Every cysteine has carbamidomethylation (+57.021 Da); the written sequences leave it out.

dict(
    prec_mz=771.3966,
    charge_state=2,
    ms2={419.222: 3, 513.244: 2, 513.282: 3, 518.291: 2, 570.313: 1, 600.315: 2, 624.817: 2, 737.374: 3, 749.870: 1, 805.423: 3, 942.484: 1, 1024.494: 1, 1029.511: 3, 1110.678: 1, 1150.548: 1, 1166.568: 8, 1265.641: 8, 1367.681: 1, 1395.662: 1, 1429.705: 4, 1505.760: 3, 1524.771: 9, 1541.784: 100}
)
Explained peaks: 419.22 (y4) | 518.29 (y5) | 805.42 (y7) | 942.48 (y8) | 1029.51 (y9) | 1166.57 (y10) | 1265.64 (y11) | 513.28 (b4) | 600.32 (b5) | 737.37 (b6) | 1024.49 (b8) | 1395.66 (b12) | 624.82 (y11-NH3^2) | 1367.68 (a12) | 1541.78 (parent)
Assignment: IYVHSHWTVSGQK
Conf.: 99%
Mods: none
Theoretical neutral mass: 1540.7787 Da
Precursor error: -0.0 ppm
Intensity explained: 87%
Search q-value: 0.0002
Source protein: Methionine--tRNA ligase, mitochondrial (Mars2, Q499X9)
Measured neutral mass: 1540.779 Da
Order taken from the database: I1-Y2, W7-T8, S10-Q12

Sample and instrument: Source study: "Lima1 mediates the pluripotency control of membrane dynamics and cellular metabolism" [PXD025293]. Biological source: Mus musculus. Sample details: treatment: proximity-dependent biotinylation of Lima1 interactors; extract: anti-biotin antibody enrichment of biotinylated peptides. The peptides come from proteins digested with trypsin. MS used: timsTOF Pro. The software merged each recognised isotope cluster into one peak at charge 1.